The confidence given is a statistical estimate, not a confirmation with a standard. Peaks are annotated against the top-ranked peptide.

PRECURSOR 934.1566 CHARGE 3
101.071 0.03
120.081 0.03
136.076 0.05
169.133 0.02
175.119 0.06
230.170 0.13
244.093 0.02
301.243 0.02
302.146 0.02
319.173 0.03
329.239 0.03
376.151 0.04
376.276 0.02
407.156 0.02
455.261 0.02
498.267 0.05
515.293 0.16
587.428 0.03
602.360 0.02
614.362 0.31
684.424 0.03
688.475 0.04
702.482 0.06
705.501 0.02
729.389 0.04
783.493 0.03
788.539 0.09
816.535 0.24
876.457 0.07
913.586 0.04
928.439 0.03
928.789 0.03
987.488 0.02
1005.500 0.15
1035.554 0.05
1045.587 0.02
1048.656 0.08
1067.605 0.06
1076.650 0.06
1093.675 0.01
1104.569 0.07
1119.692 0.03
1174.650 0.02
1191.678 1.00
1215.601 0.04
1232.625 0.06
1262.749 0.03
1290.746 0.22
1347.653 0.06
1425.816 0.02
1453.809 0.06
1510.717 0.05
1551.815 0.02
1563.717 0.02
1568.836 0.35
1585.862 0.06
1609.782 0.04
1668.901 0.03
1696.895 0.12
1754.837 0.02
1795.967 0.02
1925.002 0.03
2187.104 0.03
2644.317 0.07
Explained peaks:
| m/z | ion |
|---|---|
| 175.12 | y1 +R |
| 319.17 | y3 +GS |
| 515.29 | y5 +PV |
| 614.36 | y6 +V |
| 729.39 | y7 +D |
| 876.46 | y8 +F |
| 1005.50 | y9 +E |
| 1104.57 | y10 +V |
| 1232.63 | y11 +Q |
| 1347.65 | y12 +D |
| 1510.72 | y13 +Y |
| 1609.78 | y14 +V |
| 587.43 | b1 +(+229.16)-K(+229.16) |
| 688.48 | b2 +T |
| 816.54 | b3 +Q |
| 913.59 | b4 +P |
| 1076.65 | b5 +Y |
| 1191.68 | b6 +D |
| 1290.75 | b7 +V |
| 1453.81 | b8 +Y |
| 1568.84 | b9 +D |
| 1696.90 | b10 +Q |
| 1795.97 | b11 +V |
| 1925.00 | b12 +E |
| 2187.10 | b14 +FD |
| 302.15 | y3-17 |
| 498.27 | y5-17 |
| 987.49 | y9-18 |
| 1215.60 | y11-17 |
| 1174.65 | b6-17 |
| 1551.82 | b9-17 |
| 788.54 | a3 |
| 1048.66 | a5 |
| 1262.75 | a7 |
| 1425.82 | a8 |
| 1668.90 | a10 |
| 244.09 | internal-DQ |
| 376.15 | internal-PYD |
| 407.16 | internal-YDQ |
| 101.07 | imm(Q) |
| 120.08 | imm(F) |
| 136.08 | imm(Y) |
| 230.17 | tag ion |
Proposed sequence: (+229.16)-K(+229.16)TQPYDVYDQVEFDVPVGSR, probability 0.99
Modifications: a TMT 6/10/11-plex tag on the N-terminus and a TMT 6/10/11-plex tag on K1; Molecular formula: C121[13C]8H196N28[15N]2O39; Calculated monoisotopic mass: 2799.4485 Da; Precursor mass error: -0.2 ppm; From protein: NADH dehydrogenase [ubiquinone] iron-sulfur protein 2, mitochondrial (NDUFS2, O75306); Organism: Homo sapiens; Order not fixed by the main ion series: P16-V17, G18-S19

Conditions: Organism of origin: Homo sapiens. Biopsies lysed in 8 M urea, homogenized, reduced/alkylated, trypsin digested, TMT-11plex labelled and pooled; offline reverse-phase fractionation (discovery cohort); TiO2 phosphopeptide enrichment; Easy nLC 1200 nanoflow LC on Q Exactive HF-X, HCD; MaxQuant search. Experimental condition: material: esophageal biopsy; multiplexed: Barrett's esophagus, paired adjacent normal and non-Barrett's control biopsies. Digestion was done with trypsin. Measurements were performed with Q Exactive HF-X as the instrument. Where isotope peaks gave a fragment's charge, it was converted to its singly charged m/z.